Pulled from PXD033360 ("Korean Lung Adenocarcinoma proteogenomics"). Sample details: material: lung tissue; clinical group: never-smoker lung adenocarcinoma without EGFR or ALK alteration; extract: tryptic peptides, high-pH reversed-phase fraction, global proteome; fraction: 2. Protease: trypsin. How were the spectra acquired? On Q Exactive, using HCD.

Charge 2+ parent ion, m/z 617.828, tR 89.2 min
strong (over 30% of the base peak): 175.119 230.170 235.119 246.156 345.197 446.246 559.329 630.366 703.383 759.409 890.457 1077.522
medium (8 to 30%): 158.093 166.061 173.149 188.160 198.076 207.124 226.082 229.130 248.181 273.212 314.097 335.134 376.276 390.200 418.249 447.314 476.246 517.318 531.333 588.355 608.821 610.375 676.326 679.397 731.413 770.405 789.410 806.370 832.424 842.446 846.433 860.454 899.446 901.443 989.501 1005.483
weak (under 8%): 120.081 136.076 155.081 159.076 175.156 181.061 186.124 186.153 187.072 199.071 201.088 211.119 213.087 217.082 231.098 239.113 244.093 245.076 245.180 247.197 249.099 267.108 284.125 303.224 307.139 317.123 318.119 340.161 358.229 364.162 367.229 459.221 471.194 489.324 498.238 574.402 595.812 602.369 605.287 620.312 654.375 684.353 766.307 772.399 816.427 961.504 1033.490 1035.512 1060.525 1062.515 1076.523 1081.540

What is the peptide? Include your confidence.
1) (tmt)-DTLAETEAR - firm, 99%

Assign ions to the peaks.
246.16 = y2, 230.17 = tag ion, 175.12 = y1, 559.33 = b3, 759.41 = b5, 630.37 = b4, 890.46 = y8, 446.25 = b2, 345.20 = b1, 476.25 = y4, 989.50 = b7, 158.09 = y1-17, 418.25 = a2, 229.13 = y2-17, 860.45 = b6, 842.45 = b6-18, 731.41 = a5, 676.33 = y6, 608.82 = prec-18(2+), 531.33 = a3, 789.41 = y7, 201.09 = int AE, 602.37 = a4, 961.50 = a7, 213.09 = int ET-18, 605.29 = y5, 459.22 = y4-17, 231.10 = int ET

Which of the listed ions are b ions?
b1, b2, b3, b4, b5, b6 and b7.